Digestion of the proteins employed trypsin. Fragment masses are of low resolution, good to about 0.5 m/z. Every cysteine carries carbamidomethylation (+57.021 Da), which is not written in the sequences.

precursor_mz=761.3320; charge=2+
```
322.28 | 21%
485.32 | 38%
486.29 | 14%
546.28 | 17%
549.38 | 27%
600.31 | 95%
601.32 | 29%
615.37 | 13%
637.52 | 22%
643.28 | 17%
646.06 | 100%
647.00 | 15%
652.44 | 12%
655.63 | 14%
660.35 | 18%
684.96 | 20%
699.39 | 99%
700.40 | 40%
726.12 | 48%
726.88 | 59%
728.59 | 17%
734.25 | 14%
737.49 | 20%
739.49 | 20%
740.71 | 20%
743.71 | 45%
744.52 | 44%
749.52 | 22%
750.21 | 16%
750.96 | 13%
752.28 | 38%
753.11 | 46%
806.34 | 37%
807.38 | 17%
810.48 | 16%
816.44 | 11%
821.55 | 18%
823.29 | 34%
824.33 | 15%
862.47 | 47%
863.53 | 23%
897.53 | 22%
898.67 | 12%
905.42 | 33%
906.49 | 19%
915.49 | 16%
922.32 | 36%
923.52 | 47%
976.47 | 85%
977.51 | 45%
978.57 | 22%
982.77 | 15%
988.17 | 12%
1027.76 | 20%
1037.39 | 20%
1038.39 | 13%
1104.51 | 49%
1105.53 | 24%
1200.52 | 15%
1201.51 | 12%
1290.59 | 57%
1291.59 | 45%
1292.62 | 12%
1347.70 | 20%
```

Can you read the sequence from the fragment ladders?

Precursor m/z 761.3320, charge 2+, neutral mass 1520.649 Da.

Stepping through the y ions from the C-terminus, beginning from water plus a proton (19.018):
y2 322.28: +303.26 = possibly F + R, or M(+15.99) + R
y3 485.32: +163.04 = Y
y4 600.31: +114.99 = D
y5 699.39: +99.08 = V
y6 862.47: +163.08 = Y
y7 976.47: +114.00 = N
y8 1104.51: +128.04 = K/Q
y9 1290.59: +186.08 = W
Remaining mass between the last y ion and MH+: 231.07 = possibly A + C(+57.02)

Beginning at a proton (1.007), read the b ions from the N-terminus:
b 546.28: +545.27 = an unresolved gap
b 660.35: +114.07 = N
b 823.29: +162.94 = Y
b 922.32: +99.03 = V
b 1037.39: +115.07 = D
b 1200.52: +163.13 = Y
b 1347.70: +147.18 = F
Going from the last b ion to the whole peptide (MH+ minus water): 155.95 = R

What the steps support is <231.07>W(K/Q)NYVDYFR; they leave the rest open.

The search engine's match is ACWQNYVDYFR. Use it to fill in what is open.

AC[Carbamidomethyl] accounts for the 231.07 gap (calc. 231.068).
Calculated mass 1520.651 Da; observed 1520.649 Da.

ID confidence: 99%
Labelled peaks: 322.28 is y2, 485.32 is y3, 600.31 is y4, 699.39 is y5, 862.47 is y6, 976.47 is y7, 1104.51 is y8, 1290.59 is y9, 646.06 is y9²⁺, 726.12 is y10²⁺, 546.28 is b4, 660.35 is b5, 823.29 is b6, 922.32 is b7, 1037.39 is b8, 1200.52 is b9, 1347.70 is b10, 643.28 is b5-NH3, 806.34 is b6-NH3, 905.42 is b7-NH3, 752.28 is precursor-H2O²⁺, 486.29 is y3 M+1, 601.32 is y4 M+1, 700.40 is y5 M+1, 807.38 is b6-NH3 M+1, 824.33 is b6 M+1, 863.53 is y6 M+1, 906.49 is b7-NH3 M+1, 977.51 is y7 M+1, 1038.39 is b8 M+1, 1105.53 is y8 M+1, 1201.51 is b9 M+1, 1291.59 is y9 M+1